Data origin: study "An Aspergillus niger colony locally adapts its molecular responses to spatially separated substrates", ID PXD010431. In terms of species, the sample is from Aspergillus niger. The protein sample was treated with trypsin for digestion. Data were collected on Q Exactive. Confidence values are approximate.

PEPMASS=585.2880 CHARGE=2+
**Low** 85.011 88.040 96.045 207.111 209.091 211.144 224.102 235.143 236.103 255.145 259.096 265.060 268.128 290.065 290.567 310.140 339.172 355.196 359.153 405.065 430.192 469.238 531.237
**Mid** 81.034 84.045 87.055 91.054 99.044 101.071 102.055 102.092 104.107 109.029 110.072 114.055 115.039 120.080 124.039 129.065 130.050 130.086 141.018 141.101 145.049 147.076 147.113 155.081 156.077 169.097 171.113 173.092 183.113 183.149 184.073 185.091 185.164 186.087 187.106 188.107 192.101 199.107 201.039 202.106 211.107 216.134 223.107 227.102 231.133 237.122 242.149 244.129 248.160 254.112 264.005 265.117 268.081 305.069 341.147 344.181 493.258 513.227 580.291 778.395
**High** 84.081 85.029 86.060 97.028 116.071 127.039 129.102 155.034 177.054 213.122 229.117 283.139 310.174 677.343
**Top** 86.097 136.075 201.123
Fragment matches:
84.08 → immonium K-NH3
86.10 → immonium L/I
88.04 → a1
129.10 → y1-H2O
130.09 → y1-NH3
136.08 → immonium Y
147.11 → y1
201.12 → a2
211.11 → b2-H2O
229.12 → b2
231.13 → y2-NH3
248.16 → y2
339.17 → y7²⁺
359.15 → int(PSSS)
430.19 → int(PSSSA)
493.26 → y5
531.24 → int(PSSSAT)
580.29 → y6
677.34 → y7
778.40 → y8
Sequence: DLYTPSSSATK
P(correct): 90%
Mods: none
Chemical formula: C50H80N12O20
Backbone bonds with an ion: 7 of 10
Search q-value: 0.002
Termini: one end was not made by the enzyme
Order not shown by the fragments: D1-L2, S7-A9